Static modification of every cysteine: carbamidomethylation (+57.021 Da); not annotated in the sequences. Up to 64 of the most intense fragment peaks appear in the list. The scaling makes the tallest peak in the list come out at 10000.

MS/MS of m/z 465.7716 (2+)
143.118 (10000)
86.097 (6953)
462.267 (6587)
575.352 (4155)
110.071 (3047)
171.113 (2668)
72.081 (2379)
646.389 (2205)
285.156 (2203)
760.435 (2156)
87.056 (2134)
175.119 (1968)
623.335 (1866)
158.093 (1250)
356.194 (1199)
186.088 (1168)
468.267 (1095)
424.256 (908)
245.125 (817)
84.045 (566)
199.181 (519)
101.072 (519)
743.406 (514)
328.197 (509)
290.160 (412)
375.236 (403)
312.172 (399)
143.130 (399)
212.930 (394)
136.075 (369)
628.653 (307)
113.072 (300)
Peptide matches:
1. GLNAISLSR - high, 99%
Molecular formula: C39H71N13O13
Calculated mass: 929.5294 Da
Error: -0.8 ppm
Share of listed intensity explained: 78%
Backbone bonds with an ion: 6 of 8
Annotated peaks:
86.097: immonium L/I
87.056: immonium N
143.118: a_2
158.093: y_1-17
171.113: b_2
175.119: y_1
186.088: NA internal
245.125: y_2-17
285.156: b_3
328.197: a_4
356.194: b_4
375.236: y_3
462.267: y_4
575.352: y_5
646.389: y_6
743.406: y_7-17
760.435: y_7

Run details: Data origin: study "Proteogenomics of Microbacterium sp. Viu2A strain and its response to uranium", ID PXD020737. The sample analysed here came from Microbacterium sp. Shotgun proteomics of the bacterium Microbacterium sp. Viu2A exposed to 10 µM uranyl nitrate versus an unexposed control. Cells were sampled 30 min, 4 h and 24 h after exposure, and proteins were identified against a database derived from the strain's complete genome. Sample conditions: strain: Viu2A. enzyme=trypsin. Note that the instrument was Q Exactive HF.